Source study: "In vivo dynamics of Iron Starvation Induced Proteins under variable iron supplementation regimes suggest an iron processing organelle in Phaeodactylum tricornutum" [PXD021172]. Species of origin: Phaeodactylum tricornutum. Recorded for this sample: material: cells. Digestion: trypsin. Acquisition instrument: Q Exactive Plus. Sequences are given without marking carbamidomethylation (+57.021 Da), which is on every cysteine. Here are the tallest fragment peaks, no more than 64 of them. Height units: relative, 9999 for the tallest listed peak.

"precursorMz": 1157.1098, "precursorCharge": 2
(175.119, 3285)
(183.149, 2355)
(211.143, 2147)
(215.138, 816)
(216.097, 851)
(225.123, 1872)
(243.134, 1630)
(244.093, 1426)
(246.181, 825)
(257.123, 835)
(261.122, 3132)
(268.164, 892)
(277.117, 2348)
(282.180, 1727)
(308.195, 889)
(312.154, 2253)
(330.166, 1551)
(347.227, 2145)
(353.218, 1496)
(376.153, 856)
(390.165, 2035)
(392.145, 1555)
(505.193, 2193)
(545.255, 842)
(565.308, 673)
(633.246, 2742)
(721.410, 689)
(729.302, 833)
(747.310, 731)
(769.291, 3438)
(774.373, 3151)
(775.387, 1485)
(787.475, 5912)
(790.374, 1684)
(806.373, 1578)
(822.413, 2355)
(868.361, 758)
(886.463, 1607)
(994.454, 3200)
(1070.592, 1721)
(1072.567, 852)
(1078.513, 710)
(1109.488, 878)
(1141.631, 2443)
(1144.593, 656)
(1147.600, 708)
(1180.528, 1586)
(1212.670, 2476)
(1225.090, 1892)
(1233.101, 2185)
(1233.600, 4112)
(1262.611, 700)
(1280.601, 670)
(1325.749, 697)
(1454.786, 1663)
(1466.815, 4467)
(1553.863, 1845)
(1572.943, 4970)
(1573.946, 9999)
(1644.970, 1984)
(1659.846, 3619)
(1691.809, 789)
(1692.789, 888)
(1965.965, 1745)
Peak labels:
* 175.119 = y(1)+ +R
* 886.463 = y(8)+
* 1070.592 = y(10)+ +AL
* 1141.631 = y(11)+ +A
* 1212.670 = y(12)+ +A
* 1325.749 = y(13)+ +L
* 1454.786 = y(14)+ +E
* 1553.863 = y(15)+ +V
* 376.153 = b(3)+ +M(+15.99)ID
* 312.154 = b(3)-CH4SO+
Peptide call: M(+15.99)IDPSSLVELAAALNVAQEVAR (strong)
Monoisotopic mass: 2312.2046 Da
Source protein: TNase-like domain-containing protein (PHATRDRAFT_50440, B7GE46)
Protein's organism: Phaeodactylum tricornutum